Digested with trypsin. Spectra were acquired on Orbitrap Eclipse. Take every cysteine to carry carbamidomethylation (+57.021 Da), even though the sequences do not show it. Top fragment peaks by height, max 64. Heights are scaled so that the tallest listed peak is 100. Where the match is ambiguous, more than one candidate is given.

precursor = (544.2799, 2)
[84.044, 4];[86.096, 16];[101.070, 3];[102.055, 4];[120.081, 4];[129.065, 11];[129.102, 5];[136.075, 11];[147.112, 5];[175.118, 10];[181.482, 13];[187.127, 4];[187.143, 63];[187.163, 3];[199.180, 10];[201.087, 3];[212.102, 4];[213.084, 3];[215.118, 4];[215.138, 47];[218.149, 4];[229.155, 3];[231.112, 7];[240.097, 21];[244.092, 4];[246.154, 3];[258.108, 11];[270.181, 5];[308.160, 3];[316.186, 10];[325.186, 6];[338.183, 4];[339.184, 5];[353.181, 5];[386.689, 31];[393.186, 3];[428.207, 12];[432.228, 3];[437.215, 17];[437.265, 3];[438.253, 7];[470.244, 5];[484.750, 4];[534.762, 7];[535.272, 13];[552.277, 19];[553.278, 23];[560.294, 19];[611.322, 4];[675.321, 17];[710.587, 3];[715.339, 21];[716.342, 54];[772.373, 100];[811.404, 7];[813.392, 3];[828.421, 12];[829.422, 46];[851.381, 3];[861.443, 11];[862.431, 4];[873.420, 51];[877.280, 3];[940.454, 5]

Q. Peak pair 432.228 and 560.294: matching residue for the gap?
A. For a gap of 128.066, the match is glutamine (Q), with residue mass 128.059.

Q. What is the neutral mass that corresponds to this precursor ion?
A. That works out to 1086.545 Da: (m/z − 1.00728) × 2.

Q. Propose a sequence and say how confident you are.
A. TLTPDQWAR (prob. 0.99)

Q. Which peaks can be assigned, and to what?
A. 772.373 = y(6) | 187.143 = a(2) | 873.420 = y(7) | 215.138 = b(2) | 386.689 = y(6)++ | 560.294 = y(4) | 675.321 = y(5) | 437.215 = y(7)++ | 86.096 = imm(L/I) | 535.272 = p-H2O++ | 428.207 = y(7)-H2O++ | 316.186 = b(3) | 175.118 = y(1) | 84.044 = imm(Q-NH3) | 484.750 = y(8)-H2O++ | 244.092 = internal DQ | 101.070 = imm(Q) | 432.228 = y(3) | 246.154 = y(2)

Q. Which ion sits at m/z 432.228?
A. The identity of the m/z 432.228 peak is y(3): the last 3 residues (WAR), charge 1+.